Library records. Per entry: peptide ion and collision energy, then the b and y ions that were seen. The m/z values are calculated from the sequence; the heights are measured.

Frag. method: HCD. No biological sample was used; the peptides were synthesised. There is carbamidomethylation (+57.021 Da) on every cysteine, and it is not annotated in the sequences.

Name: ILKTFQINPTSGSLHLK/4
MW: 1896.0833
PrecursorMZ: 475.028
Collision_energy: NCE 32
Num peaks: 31
147.113 12 y(1)+
199.132 2 y(3)++
227.175 18 b(2)+
255.674 1 y(4)++
260.197 13 y(2)+
299.190 3 y(5)++
313.847 15 y(9)+++
327.700 3 y(6)++
355.270 3 b(3)+
366.226 11 b(6)++
371.216 11 y(7)++
397.256 18 y(3)+
421.740 5 y(8)++
422.768 2 b(7)++
456.318 5 b(4)+
470.267 72 y(9)++
479.790 5 b(8)++
510.340 6 y(4)+
527.288 8 y(10)++
546.638 1 b(15)+++
583.830 1 y(11)++
597.372 11 y(5)+
603.386 5 b(5)+
654.393 35 y(6)+
731.445 40 b(6)+
741.425 100 y(7)+
842.473 36 y(8)+
844.529 10 b(7)+
939.526 19 y(9)+
958.572 4 b(8)+
1053.569 3 y(10)+

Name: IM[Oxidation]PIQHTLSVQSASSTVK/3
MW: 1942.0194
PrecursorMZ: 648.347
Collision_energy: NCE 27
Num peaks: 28
147.113 3 y(1)+
246.181 1 y(2)+
261.127 27 b(2)+
347.229 1 y(3)+
404.214 2 y(8)++
419.218 2 b(7)++
434.261 1 y(4)+
453.748 2 y(9)++
471.264 1 b(4)+
475.760 1 b(8)++
519.276 1 b(9)++
521.293 2 y(5)+
592.330 3 y(6)+
672.859 2 y(13)++
679.362 10 y(7)+
736.381 2 b(6)+
736.889 4 y(14)++
793.431 2 y(15)++
798.906 2 b(15)++
807.421 13 y(8)+
837.429 1 b(7)+
841.957 100 y(16)++
906.489 4 y(9)+
915.475 4 y(17)++
993.521 9 y(10)+
1106.605 5 y(11)+
1207.653 3 y(12)+
1344.712 2 y(13)+

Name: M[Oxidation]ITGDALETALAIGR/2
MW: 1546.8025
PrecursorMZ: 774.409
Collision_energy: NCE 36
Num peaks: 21
175.119 18 y(1)+
232.140 27 y(2)+
261.127 56 b(2)+
345.224 15 y(3)+
362.174 21 b(3)+
416.262 27 y(4)+
419.196 2 b(4)+
529.346 15 y(5)+
534.223 5 b(5)+
600.383 22 y(6)+
605.260 4 b(6)+
701.430 53 y(7)+
718.344 1 b(7)+
830.473 62 y(8)+
847.387 1 b(8)+
943.557 48 y(9)+
1014.594 64 y(10)+
1129.621 19 y(11)+
1186.643 63 y(12)+
1287.690 100 y(13)+
1400.774 5 y(14)+

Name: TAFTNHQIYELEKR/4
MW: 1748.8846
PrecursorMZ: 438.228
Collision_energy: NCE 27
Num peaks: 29
152.111 1 y(2)++
173.092 28 b(2)+
175.119 9 y(1)+
273.174 11 y(4)++
303.214 14 y(2)+
320.160 2 b(3)+
337.695 3 y(5)++
360.201 2 y(8)+++
405.888 4 y(9)+++
419.227 15 y(6)++
421.208 1 b(4)+
432.257 16 y(3)+
443.902 7 y(10)+++
457.230 1 b(8)++
475.769 4 y(7)++
477.584 24 y(11)+++
526.607 100 y(12)+++
539.798 4 y(8)++
545.341 23 y(4)+
550.286 20 y(13)+++
608.328 22 y(9)++
665.349 23 y(10)++
674.383 29 y(5)+
715.873 32 y(11)++
724.346 1 b(12)++
789.407 4 y(12)++
837.446 22 y(6)+
950.531 5 y(7)+
1078.589 3 y(8)+

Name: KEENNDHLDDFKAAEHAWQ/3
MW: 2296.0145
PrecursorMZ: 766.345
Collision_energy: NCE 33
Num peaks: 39
147.076 100 y(1)+
258.145 4 b(2)+
333.156 65 y(2)+
387.187 8 b(3)+
404.193 7 y(3)+
434.183 36 b(7)++
470.735 7 y(8)++
490.725 9 b(8)++
501.230 4 b(4)+
541.252 22 y(4)+
544.270 8 y(9)++
548.239 26 b(9)++
601.783 4 y(10)++
605.752 42 b(10)++
615.273 6 b(5)+
670.294 9 y(5)+
715.839 3 y(12)++
730.300 44 b(6)+
741.331 14 y(6)+
743.334 9 b(12)++
778.852 7 b(13)++
784.368 10 y(13)++
812.369 28 y(7)+
814.371 8 b(14)++
867.359 24 b(7)+
878.892 7 b(15)++
940.464 12 y(8)+
947.422 23 b(16)++
980.443 9 b(8)+
982.940 36 b(17)++
1020.446 7 y(17)++
1075.980 7 b(18)++
1084.967 6 y(18)++
1087.532 8 y(9)+
1095.470 11 b(9)+
1202.559 6 y(10)+
1210.497 14 b(10)+
1317.586 6 y(11)+
1357.566 5 b(11)+

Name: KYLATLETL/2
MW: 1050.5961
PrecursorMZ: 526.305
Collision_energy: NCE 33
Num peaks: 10
132.102 64 y(1)+
233.150 100 y(2)+
292.166 8 b(2)+
405.250 13 b(3)+
460.758 5 b(8)++
476.287 15 b(4)+
577.334 21 b(5)+
690.419 36 b(6)+
819.461 55 b(7)+
920.509 22 b(8)+

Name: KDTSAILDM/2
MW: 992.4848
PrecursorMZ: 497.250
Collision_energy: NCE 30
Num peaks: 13
150.058 77 y(1)+
244.129 8 b(2)+
265.085 100 y(2)+
308.669 1 b(6)++
345.177 4 b(3)+
365.211 2 b(7)++
378.169 10 y(3)+
432.209 2 b(4)+
491.253 1 y(4)+
503.246 28 b(5)+
616.330 93 b(6)+
729.414 50 b(7)+
844.441 45 b(8)+

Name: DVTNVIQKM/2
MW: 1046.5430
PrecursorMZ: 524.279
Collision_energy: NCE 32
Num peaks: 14
150.058 29 y(1)+
215.103 73 b(2)+
278.153 89 y(2)+
309.686 3 y(5)++
316.150 14 b(3)+
406.212 40 y(3)+
417.231 4 y(7)++
430.193 21 b(4)+
519.296 58 y(4)+
529.262 37 b(5)+
618.364 32 y(5)+
642.346 6 b(6)+
732.407 38 y(6)+
833.455 100 y(7)+